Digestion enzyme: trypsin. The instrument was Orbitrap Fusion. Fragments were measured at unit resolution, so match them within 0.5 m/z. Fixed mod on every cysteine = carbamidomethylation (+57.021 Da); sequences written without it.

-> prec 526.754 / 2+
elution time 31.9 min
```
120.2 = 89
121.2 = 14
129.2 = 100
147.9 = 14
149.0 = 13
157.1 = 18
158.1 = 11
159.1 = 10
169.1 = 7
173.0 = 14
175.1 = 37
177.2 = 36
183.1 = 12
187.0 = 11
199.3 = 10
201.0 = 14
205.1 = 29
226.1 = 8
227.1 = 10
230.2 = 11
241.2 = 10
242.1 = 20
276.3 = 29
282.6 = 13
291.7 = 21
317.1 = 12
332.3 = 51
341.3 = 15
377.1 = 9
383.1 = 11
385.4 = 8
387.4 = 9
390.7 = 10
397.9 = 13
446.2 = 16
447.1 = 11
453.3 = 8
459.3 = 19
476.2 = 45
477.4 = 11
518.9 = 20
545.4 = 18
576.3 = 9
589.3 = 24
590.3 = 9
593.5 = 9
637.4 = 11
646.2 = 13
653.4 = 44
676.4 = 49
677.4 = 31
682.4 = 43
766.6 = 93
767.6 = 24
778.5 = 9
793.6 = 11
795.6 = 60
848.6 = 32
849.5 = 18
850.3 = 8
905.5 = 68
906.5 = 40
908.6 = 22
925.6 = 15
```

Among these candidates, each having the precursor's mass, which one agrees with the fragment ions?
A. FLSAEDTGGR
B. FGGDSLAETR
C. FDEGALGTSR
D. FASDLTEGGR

Choice B, FGGDSLAETR.

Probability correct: 99%
Ion assignments: y9 at 905.5; y6 at 676.4; y4 at 476.2; y9 iso1 at 906.5; y1 at 175.1; a2 at 177.2; y8 at 848.6; b2 at 205.1; y2 at 276.3; y5 at 589.3; y4-NH3 at 459.3; y8 iso1 at 849.5; y1-H2O at 157.1; b5-H2O at 446.2; b2-H2O at 187.0; y5 iso1 at 590.3; b4 at 377.1; y9++ at 453.3